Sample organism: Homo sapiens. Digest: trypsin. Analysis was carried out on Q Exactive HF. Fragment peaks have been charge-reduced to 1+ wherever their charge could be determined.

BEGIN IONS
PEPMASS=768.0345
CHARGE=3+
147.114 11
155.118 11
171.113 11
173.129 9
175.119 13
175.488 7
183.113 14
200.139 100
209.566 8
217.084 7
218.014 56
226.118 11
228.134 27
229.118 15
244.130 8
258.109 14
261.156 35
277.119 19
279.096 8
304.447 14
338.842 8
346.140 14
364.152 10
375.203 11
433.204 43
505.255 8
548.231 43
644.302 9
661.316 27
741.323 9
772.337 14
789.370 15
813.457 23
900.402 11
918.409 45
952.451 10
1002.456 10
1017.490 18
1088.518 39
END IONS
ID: NIFESFVDYVAVEQLDGDNK [0.99]
PTMs: none | Calculated mass: 2301.0801 Da | Explained intensity: 72% | Protein: Ubiquitin carboxyl-terminal hydrolase 7 (USP7, Q93009) | Protein positions: 359-378 | Observed mass: 2301.082 Da | Order not fixed by the main ion series: N1-I2, E4-D8, Y9-V10, G17-D18
Annotated peaks:
y1 +K: 147.114
y2 +N: 261.156
y4 +GD: 433.204
y5 +D: 548.231
y6 +L: 661.316
y7 +Q: 789.370
y8 +E: 918.409
y9 +V: 1017.490
y10 +A: 1088.518
b2 +NI: 228.134
b3 +F: 375.203
b8: 952.451
y2-NH3: 244.130
y7-NH3: 772.337
y8-H2O: 900.402
a2: 200.139
int(VA): 171.113
int(ES): 217.084
int(VE): 229.118
int(EQ): 258.109
int(FE): 277.119
int(DY): 279.096
int(FES-H2O): 346.140
int(FES): 364.152